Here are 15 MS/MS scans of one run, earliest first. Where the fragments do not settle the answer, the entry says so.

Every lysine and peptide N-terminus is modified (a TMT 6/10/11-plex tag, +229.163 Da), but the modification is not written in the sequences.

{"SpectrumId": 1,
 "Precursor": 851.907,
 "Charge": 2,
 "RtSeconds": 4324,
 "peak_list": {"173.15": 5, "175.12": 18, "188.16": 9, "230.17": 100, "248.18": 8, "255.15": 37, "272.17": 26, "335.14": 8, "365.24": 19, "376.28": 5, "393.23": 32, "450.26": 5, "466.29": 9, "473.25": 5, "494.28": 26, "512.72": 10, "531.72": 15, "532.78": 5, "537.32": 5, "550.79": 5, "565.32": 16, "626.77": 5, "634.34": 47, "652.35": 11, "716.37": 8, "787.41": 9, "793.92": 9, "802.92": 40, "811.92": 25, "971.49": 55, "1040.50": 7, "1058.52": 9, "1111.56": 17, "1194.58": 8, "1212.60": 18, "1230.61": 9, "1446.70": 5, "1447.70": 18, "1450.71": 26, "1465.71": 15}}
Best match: YTAS[Phospho]PSAGVSSNPR [0.95]
Monoisotopic mass: 1701.7926 Da; Bonds covered: 9 of 13; Source protein: Alcohol dehydrogenase transcription factor Myb/SANT-like family protein (At2g44730, O80512); Residues: 243-256; Order taken from the database: P5-S6, G8-S10, S11-N12
Peak annotations:
- y1, 175.12
- y2, 272.17
- y4, 473.25
- y7, 716.37
- y8, 787.41
- y10, 971.49
- b1, 393.23
- b2, 494.28
- b3, 565.32
- y2-NH3, 255.15
- y11-H3PO4, 1040.50
- y12-H3PO4, 1111.56
- y13-H3PO4, 1212.60
- b4-H3PO4, 634.34
- a1, 365.24
- a2, 466.29
- a3, 537.32
- prec-H3PO4++, 802.92
- cleaved tag, 230.17

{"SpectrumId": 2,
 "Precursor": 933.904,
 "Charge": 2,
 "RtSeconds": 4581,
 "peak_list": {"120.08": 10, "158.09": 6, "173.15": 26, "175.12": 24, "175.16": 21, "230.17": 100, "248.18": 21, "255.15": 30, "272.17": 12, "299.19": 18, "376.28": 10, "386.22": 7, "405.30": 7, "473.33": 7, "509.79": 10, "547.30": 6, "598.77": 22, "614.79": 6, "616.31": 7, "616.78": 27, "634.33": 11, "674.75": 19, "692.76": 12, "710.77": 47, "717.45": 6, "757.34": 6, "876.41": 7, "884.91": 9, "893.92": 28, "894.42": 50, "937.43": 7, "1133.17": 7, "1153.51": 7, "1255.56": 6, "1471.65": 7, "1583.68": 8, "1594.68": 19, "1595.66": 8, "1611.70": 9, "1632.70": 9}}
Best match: S[Phospho]SEESTSSESGAFPR [0.70]; or SS[Phospho]EESTSSESGAFPR [0.05]; or SSEES[Phospho]TSSESGAFPR [0.05]; or none of these [0.20]
The fragments leave the site open.
Peak annotations (top candidate):
- y1, 175.12
- y2, 272.17
- y5, 547.30
- y6, 634.33
- y9, 937.43
- y1-NH3, 158.09
- y2-NH3, 255.15
- y6-H2O, 616.31
- b2-H3PO4, 386.22
- prec-H3PO4++, 884.91
- imm. F, 120.08
- cleaved tag, 230.17

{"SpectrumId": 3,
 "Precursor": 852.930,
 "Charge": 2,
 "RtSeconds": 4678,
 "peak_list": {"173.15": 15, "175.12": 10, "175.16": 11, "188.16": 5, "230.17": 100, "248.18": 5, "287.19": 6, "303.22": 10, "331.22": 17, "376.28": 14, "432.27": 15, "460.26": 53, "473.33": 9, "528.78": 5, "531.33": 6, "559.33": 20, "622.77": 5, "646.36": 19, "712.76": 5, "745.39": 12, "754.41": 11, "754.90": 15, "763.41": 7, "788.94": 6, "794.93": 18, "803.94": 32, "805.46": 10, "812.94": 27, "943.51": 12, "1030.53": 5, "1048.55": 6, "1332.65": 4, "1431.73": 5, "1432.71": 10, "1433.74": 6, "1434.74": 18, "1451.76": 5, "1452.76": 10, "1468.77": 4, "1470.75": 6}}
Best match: TEVSSS[Phospho]SKENV [0.60]; or TEVSS[Phospho]SSKENV [0.30]; or TEVSSSS[Phospho]KENV [0.05]
The fragments leave the site open.
Peak annotations (top candidate):
- y5, 805.46
- b1, 331.22
- b2, 460.26
- b3, 559.33
- b4, 646.36
- y8-H3PO4, 1048.55
- b10-H3PO4++, 745.39
- a1, 303.22
- a2, 432.27
- a3, 531.33
- prec-H3PO4++, 803.94
- cleaved tag, 230.17

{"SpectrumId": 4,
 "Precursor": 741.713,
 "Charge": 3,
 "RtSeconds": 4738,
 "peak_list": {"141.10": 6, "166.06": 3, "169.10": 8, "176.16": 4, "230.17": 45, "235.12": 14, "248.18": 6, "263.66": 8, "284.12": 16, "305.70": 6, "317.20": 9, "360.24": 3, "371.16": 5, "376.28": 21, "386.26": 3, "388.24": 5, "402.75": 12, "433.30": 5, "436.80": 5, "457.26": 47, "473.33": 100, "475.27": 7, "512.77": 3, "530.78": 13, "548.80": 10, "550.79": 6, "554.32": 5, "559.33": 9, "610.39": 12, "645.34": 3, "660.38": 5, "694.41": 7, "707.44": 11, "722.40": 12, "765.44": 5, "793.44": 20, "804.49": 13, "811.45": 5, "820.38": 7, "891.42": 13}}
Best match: SAS[Phospho]PPAAPADSSAPPHPK [0.99]
Monoisotopic mass: 2222.1138 Da; Bonds covered: 9 of 17; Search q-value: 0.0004; Order taken from the database: S3-A6, P8-A13
Peak annotations:
- y1, 376.28
- y2, 473.33
- y3, 610.39
- y3++, 305.70
- y4, 707.44
- y5, 804.49
- y5++, 402.75
- b1, 317.20
- b2, 388.24
- b6, 820.38
- b7, 891.42
- b3-H3PO4, 457.26
- b4-H3PO4, 554.32
- b6-H3PO4, 722.40
- b7-H3PO4, 793.44
- a2, 360.24
- int PA-CO, 141.10
- int PA, 169.10
- int PH, 235.12
- int PAD, 284.12
- int PADS, 371.16
- cleaved tag, 230.17

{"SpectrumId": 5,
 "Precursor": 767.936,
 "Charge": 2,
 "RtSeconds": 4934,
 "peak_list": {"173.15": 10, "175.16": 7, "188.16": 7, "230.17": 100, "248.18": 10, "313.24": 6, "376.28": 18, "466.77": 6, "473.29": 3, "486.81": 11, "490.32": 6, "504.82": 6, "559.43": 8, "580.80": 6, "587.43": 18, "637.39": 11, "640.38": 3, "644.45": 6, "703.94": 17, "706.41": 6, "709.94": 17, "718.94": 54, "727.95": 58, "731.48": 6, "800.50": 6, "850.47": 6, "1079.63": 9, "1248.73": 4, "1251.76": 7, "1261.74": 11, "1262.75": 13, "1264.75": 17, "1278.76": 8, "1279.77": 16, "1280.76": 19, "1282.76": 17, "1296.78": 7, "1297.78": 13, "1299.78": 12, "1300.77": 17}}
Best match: KGSS[Phospho]FNK [0.99]
Monoisotopic mass: 1533.8525 Da; Bonds covered: 6 of 6; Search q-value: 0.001; Order taken from the database: none
Peak annotations:
- y1, 376.28
- y2, 490.32
- y3, 637.39
- b1, 587.43
- b2, 644.45
- b3, 731.48
- y2-NH3, 473.29
- y4-H3PO4, 706.41
- y6-H3PO4, 850.47
- b4-H3PO4, 800.50
- a1, 559.43
- prec-H3PO4++, 718.94
- cleaved tag, 230.17

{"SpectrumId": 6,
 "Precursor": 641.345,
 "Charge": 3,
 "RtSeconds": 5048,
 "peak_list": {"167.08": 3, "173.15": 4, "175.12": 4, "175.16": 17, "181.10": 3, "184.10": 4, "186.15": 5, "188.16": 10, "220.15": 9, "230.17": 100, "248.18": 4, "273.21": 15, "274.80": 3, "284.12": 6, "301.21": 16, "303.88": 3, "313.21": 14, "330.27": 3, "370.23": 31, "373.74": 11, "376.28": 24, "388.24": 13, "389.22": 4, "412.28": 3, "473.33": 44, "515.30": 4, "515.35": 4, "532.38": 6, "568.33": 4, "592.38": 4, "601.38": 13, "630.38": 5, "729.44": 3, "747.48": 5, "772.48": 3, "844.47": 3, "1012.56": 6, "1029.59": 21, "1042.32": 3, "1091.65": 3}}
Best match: ASPT[Phospho]VQPADVDRK [0.85]; or AS[Phospho]PTVQPADVDRK [0.15]
The fragments leave the site open.
Monoisotopic mass: 1921.0076 Da; Bonds covered: 6 of 12; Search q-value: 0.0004; Order taken from the database: P3-Q6, P7-D9, V10-D11
Peak annotations (top candidate):
- y1, 376.28
- y2, 532.38
- y4++, 373.74
- y7, 1029.59
- y7++, 515.30
- b1, 301.21
- b2, 388.24
- y2-NH3, 515.35
- y3-NH3, 630.38
- y4-NH3, 729.44
- y5-NH3, 844.47
- y7-NH3, 1012.56
- b2-H2O, 370.23
- b4-H3PO4, 568.33
- a1, 273.21
- int PAD, 284.12
- cleaved tag, 230.17

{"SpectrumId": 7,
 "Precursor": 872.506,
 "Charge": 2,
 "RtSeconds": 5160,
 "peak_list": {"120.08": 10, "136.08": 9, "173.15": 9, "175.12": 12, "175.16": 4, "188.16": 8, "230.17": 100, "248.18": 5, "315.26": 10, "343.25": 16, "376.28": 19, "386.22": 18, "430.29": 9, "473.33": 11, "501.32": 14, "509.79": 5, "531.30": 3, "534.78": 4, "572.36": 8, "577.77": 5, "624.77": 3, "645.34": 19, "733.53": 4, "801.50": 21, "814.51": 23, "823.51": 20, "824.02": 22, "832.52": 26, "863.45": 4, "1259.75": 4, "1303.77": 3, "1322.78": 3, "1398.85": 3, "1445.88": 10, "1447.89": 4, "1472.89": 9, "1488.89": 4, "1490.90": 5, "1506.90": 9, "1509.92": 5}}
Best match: LSAAT[Phospho]SGNKK [0.50]; or LSAATS[Phospho]GNKK [0.50]
The fragments leave the site open.
Peak annotations (top candidate):
- y1, 376.28
- y2, 733.53
- b1, 343.25
- b2, 430.29
- b3, 501.32
- b4, 572.36
- y9-H3PO4, 1303.77
- a1, 315.26
- a3, 473.33
- prec-H3PO4++, 823.51
- cleaved tag, 230.17
- prec-H3PO4++ iso1, 824.02

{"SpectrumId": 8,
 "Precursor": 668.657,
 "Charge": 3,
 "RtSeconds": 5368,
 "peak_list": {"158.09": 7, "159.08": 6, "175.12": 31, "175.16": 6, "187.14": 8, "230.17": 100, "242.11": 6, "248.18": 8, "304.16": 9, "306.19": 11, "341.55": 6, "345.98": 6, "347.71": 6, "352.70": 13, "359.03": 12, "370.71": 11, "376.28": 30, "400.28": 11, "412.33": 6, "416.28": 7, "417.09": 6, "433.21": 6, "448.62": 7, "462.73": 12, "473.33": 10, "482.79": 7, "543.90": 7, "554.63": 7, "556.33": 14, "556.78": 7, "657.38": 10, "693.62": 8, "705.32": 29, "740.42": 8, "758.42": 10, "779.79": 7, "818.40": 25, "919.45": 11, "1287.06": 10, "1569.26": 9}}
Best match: IGSS[Phospho]TTASATLGNTEER [0.30]; or IGS[Phospho]STTASATLGNTEER [0.20]; or IGSSTT[Phospho]ASATLGNTEER [0.15]; or IGSST[Phospho]TASATLGNTEER [0.15]; or none of these [0.20]
The fragments leave the site open.
Source protein: At5g44005 (At5g44005, Q84WM1); Residues: 18-34
Peak annotations (top candidate):
- y1, 175.12
- y2, 304.16
- y3, 433.21
- y6, 705.32
- y7, 818.40
- y8, 919.45
- b2, 400.28
- y1-NH3, 158.09
- b4-H3PO4, 556.33
- b5-H3PO4, 657.38
- b6-H3PO4, 758.42
- cleaved tag, 230.17

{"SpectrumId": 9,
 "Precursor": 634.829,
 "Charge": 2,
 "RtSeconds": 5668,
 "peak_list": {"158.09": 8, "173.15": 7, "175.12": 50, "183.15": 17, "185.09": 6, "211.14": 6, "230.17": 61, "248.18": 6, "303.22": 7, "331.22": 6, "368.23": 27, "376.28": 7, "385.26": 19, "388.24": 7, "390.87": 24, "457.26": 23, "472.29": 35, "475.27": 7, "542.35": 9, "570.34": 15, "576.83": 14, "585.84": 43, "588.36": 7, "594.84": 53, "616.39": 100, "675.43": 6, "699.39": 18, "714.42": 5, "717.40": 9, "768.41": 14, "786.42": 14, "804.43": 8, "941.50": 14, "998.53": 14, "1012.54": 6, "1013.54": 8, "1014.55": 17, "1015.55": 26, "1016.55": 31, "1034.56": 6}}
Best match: TGS[Phospho]LESPLR [0.65]; or TGSLES[Phospho]PLR [0.35]
The fragments leave the site open.
Peak annotations (top candidate):
- y1, 175.12
- y3, 385.26
- y4, 472.29
- y6, 714.42
- b1, 331.22
- b2, 388.24
- y1-NH3, 158.09
- y3-NH3, 368.23
- b3-H3PO4, 457.26
- b4-H3PO4, 570.34
- b5-H3PO4, 699.39
- b6-H3PO4, 786.42
- a1, 303.22
- prec-H3PO4++, 585.84
- cleaved tag, 230.17

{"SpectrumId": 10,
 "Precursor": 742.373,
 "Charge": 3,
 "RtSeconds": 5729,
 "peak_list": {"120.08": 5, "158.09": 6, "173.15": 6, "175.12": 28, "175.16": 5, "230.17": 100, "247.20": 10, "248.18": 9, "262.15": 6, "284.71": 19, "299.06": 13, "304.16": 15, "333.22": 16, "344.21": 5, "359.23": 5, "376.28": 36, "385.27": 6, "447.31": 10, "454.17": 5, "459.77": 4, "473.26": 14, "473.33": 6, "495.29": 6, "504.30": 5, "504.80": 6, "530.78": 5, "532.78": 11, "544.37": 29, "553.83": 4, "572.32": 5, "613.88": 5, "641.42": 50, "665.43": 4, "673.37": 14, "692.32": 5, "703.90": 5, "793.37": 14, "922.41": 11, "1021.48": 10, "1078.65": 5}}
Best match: RPLS[Phospho]PSSAVVETSATEER [0.90]
Monoisotopic mass: 2224.0939 Da; Bonds covered: 6 of 17; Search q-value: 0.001; Order taken from the database: R1-V9, S13-E16
Peak annotations:
- y1, 175.12
- y2, 304.16
- y6, 692.32
- y7, 793.37
- y8, 922.41
- y9, 1021.48
- y1-NH3, 158.09
- b4-H3PO4, 665.43
- b4-H3PO4++, 333.22
- b8-H3PO4++, 504.30
- b9-H3PO4++, 553.83
- cleaved tag, 230.17
- b8-H3PO4++ iso1, 504.80

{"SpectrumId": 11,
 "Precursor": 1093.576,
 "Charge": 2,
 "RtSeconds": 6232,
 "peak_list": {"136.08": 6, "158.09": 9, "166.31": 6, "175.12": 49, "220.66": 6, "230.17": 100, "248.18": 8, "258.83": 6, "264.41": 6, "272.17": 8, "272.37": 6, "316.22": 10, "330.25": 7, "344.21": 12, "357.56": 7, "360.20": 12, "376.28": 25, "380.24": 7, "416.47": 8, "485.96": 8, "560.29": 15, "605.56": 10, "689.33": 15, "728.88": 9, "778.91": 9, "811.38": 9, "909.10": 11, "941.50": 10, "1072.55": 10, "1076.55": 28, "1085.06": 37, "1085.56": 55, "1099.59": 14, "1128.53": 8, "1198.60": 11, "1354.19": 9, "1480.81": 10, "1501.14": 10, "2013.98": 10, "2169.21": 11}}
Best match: NSEELREGAIQQLENAR [0.90]
Monoisotopic mass: 2185.1290 Da; Bonds covered: 7 of 16; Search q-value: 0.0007; Source protein: ATP synthase subunit b, chloroplastic (atpF, P56759); Residues: 66-82; Order taken from the database: S2-E3, L5-E7, G8-Q11, Q12-E14, N15-A16
Peak annotations:
- y1, 175.12
- y3, 360.20
- y10, 1099.59
- b1, 344.21
- b3, 560.29
- b4, 689.33
- b11++, 728.88
- y1-NH3, 158.09
- b6-NH3, 941.50
- b9-NH3, 1198.60
- a1, 316.22
- prec-NH3++, 1085.06
- cleaved tag, 230.17
- prec-NH3++ iso1, 1085.56

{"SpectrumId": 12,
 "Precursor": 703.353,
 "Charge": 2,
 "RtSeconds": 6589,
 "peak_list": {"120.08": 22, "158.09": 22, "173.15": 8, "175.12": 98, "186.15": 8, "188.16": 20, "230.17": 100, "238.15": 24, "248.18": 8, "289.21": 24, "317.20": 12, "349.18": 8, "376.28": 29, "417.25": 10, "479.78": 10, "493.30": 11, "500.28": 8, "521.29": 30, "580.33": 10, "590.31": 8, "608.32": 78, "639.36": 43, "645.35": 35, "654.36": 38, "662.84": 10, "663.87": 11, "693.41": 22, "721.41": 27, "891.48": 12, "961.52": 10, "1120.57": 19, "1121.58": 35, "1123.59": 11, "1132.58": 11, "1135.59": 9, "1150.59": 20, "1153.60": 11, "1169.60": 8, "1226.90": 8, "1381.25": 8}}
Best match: SGFSLST[Phospho]IER [0.95]
Monoisotopic mass: 1404.6853 Da; Bonds covered: 6 of 9; Order taken from the database: G2-F3, S6-T7, I8-E9
Peak annotations:
- y1, 175.12
- y3, 417.25
- b1, 317.20
- b3, 521.29
- b4, 608.32
- b5, 721.41
- y1-NH3, 158.09
- y4-H3PO4, 500.28
- b4-H2O, 590.31
- b7-H3PO4, 891.48
- a1, 289.21
- a3, 493.30
- a4, 580.33
- a5, 693.41
- prec-H3PO4++, 654.36
- imm. F, 120.08
- cleaved tag, 230.17

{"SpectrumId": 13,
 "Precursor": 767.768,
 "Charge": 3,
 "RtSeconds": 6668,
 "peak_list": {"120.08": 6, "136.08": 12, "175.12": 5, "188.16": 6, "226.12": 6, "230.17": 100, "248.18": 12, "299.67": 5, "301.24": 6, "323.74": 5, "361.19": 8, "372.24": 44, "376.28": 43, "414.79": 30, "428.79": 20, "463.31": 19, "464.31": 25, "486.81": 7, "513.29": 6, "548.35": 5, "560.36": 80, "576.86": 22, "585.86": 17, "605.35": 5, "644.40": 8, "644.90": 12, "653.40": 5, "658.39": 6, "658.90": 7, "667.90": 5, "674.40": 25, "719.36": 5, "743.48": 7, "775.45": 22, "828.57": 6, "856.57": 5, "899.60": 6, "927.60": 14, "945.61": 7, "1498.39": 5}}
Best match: SKS[Phospho]IAPAGYLTNPSK [0.85]; or S[Phospho]KSIAPAGYLTNPSK [0.15]
The fragments leave the site open.
Monoisotopic mass: 2300.2750 Da; Bonds covered: 6 of 14; Order taken from the database: S1-A5, P6-L10
Peak annotations (top candidate):
- y1, 376.28
- y2, 463.31
- y3, 560.36
- y4, 674.40
- y5, 775.45
- b5++, 513.29
- b3-H3PO4, 743.48
- b3-H3PO4++, 372.24
- b4-H3PO4, 856.57
- b4-H3PO4++, 428.79
- b5-H3PO4, 927.60
- b5-H3PO4++, 464.31
- b7-H3PO4++, 548.35
- b8-H3PO4++, 576.86
- b9-H3PO4++, 658.39
- int PAG, 226.12
- imm. Y, 136.08
- cleaved tag, 230.17
- b9-H3PO4++ iso1, 658.90

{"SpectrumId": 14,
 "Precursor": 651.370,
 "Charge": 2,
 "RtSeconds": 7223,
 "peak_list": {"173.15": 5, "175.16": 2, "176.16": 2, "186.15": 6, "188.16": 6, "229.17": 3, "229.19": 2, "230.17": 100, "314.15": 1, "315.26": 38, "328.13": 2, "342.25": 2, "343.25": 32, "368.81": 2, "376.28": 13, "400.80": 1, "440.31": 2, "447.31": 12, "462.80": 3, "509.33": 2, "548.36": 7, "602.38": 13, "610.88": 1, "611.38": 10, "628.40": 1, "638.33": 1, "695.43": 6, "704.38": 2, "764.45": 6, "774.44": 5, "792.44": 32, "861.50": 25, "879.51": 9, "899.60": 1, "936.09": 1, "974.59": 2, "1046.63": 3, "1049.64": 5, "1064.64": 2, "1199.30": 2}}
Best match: LPS[Phospho]FTAK [0.99]
Monoisotopic mass: 1300.7198 Da; Bonds covered: 6 of 6; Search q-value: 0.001; Order taken from the database: none
Peak annotations:
- y1, 376.28
- y2, 447.31
- y3, 548.36
- y4, 695.43
- b1, 343.25
- b2, 440.31
- y5-H3PO4, 764.45
- y6-H3PO4, 861.50
- b3-H3PO4, 509.33
- a1, 315.26
- prec-H3PO4++, 602.38
- cleaved tag, 230.17

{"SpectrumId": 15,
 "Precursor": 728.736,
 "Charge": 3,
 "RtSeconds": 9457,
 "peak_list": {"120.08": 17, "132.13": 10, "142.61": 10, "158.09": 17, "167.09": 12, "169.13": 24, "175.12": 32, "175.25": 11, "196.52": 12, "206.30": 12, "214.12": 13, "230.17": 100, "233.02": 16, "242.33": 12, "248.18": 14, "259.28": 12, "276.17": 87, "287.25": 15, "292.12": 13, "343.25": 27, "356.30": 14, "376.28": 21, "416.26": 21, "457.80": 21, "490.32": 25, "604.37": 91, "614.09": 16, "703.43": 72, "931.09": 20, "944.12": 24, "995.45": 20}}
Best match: IFNVLGEPVDNLGPVDTR [0.90]
Monoisotopic mass: 2183.1789 Da; Bonds covered: 6 of 17; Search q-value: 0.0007; Source protein: ATP synthase subunit beta, chloroplastic (atpB, P19366); Residues: 110-127; Order taken from the database: L5-D16
Peak annotations:
- y1, 175.12
- y2, 276.17
- b1, 343.25
- b2, 490.32
- b3, 604.37
- b4, 703.43
- y1-NH3, 158.09
- int NV, 214.12
- imm. F, 120.08
- cleaved tag, 230.17

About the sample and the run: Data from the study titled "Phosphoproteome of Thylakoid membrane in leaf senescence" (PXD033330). The sample material stems from Arabidopsis thaliana. The study asks how the thylakoid kinase STN7 affects leaf senescence in Arabidopsis. Thylakoid membrane proteomes and phosphoproteomes from wild type and stn7 mutant leaves across senescence were compared using 6-plex TMT labelling, with all conditions mixed in each run. Experimental condition: material: leaf thylakoid membrane; extract: phosphopeptides (Fe3+-NTA IMAC enrichment); fraction: 03. Digestion of the proteins employed trypsin. The mass spectrometer was Q Exactive.